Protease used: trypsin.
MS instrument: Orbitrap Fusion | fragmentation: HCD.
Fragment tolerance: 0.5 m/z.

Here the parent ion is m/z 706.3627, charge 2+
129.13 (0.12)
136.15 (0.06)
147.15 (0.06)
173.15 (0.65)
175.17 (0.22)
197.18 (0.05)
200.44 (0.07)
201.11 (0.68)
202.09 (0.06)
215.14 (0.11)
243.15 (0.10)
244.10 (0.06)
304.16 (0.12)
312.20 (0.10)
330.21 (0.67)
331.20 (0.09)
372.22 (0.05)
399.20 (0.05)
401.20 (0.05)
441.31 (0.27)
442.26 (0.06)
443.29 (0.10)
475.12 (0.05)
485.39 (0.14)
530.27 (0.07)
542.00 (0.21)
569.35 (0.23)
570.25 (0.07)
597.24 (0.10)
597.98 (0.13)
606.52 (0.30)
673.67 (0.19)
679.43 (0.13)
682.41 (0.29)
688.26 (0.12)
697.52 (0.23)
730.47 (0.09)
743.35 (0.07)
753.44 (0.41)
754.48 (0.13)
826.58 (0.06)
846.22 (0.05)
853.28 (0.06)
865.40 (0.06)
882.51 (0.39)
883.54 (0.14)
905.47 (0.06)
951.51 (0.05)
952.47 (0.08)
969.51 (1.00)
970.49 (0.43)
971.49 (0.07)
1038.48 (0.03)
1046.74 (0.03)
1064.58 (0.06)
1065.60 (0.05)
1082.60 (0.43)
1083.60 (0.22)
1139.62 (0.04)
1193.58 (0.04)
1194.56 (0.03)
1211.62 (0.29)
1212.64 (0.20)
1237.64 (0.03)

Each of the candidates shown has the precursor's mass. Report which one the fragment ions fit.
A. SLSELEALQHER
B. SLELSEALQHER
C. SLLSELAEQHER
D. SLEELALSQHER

Option B: SLELSEALQHER.

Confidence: 0.99
Peak labels: 173.15: a2, 175.17: y1, 201.11: b2, 304.16: y2, 312.20: b3-H2O, 330.21: b3, 441.31: y3, 442.26: y3 isotope, 443.29: b4, 485.39: y8++, 530.27: b5, 542.00: y9++, 569.35: y4, 570.25: y4 isotope, 606.52: y10++, 682.41: y5, 697.52: precursor-H2O++, 730.47: b7, 753.44: y6, 754.48: y6 isotope, 865.40: y7-NH3, 882.51: y7, 883.54: y7 isotope, 951.51: y8-H2O, 952.47: y8-NH3, 969.51: y8, 970.49: y8 isotope, 971.49: b9, 1064.58: y9-H2O, 1082.60: y9, 1083.60: y9 isotope, 1193.58: y10-H2O, 1211.62: y10, 1212.64: y10 isotope, 1237.64: b11